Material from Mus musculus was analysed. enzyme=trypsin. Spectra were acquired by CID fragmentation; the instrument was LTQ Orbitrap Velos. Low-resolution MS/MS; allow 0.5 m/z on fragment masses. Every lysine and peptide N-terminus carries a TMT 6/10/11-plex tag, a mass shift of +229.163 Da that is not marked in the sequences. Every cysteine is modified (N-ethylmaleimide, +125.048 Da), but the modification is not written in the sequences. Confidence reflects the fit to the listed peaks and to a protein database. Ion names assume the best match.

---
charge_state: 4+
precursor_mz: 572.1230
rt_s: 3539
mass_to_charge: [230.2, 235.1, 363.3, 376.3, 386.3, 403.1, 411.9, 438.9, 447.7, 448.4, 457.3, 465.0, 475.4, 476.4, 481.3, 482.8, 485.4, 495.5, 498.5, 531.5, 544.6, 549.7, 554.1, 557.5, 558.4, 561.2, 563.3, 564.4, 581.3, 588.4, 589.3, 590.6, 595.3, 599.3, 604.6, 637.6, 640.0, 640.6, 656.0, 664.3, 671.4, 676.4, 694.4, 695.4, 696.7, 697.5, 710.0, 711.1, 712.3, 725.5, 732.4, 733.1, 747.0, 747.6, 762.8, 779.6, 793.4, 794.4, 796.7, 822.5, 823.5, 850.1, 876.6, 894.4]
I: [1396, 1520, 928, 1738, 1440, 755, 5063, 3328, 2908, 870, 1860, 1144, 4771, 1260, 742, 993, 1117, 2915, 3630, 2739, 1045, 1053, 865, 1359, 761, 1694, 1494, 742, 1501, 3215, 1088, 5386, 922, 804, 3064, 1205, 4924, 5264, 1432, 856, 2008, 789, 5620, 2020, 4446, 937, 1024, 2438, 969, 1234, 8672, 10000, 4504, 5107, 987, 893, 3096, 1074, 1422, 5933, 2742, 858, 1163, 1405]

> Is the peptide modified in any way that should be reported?
No reportable modification.

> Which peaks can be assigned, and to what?
y1 +K (376.3); y2 +V (475.4); y3 +L (588.4); y4 +H (725.5); y4++ (363.3); y5 +P (822.5); y5++ (411.9); y6++ +K (590.6); y7++ +V (640.0); y8++ +L (696.7); y9++ +T (747.0); y9+++ (498.5); y10++ +V (796.7); b3 +YTS (581.3); b4 +I (694.4); b5 +V (793.4); b6 +T (894.4); b8++ +LV (554.1); b9++ +K (732.4); b12+++ +PHL (604.6); y2-H2O (457.3); b3-H2O (563.3); b4-H2O (676.4); b7-H2O++ (495.5); y2 isotope (476.4); b3-H2O isotope (564.4); y3 isotope (589.3); b4 isotope (695.4); b5 isotope (794.4); y5 isotope (823.5)

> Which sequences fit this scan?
{"YTSIVTLVKPHLVK": "near certain"}

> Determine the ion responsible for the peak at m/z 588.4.
The signal at m/z 588.4 corresponds to y3, namely the last 3 residues (LVK), charge 1+.